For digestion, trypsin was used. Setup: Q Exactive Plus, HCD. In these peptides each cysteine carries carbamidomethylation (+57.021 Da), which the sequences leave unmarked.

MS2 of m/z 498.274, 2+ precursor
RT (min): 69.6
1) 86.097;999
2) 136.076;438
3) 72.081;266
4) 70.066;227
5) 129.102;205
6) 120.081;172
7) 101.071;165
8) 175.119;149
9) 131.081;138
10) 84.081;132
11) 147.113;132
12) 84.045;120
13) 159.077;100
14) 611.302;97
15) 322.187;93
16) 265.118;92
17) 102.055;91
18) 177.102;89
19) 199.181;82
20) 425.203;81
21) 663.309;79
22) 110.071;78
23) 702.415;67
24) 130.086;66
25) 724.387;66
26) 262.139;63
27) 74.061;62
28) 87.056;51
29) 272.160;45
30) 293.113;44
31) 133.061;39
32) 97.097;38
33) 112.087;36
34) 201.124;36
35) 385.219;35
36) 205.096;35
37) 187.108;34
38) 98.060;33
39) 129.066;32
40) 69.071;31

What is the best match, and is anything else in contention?
SAILSVYDK
Estimated confidence: firm
Competing matches: none close

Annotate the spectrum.
72.081,V immonium
84.081,K-NH3 immonium
86.097,L/I immonium
129.102,y1-H2O+
130.086,y1-NH3+
131.081,a2+
136.076,Y immonium
147.113,y1+
159.077,b2+
187.108,internal SV
201.124,internal LS
262.139,y2+
272.160,b3+
425.203,y3+
611.302,y5+
724.387,y6+

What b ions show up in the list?
b2 and b3.

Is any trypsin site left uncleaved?
No missed cleavages.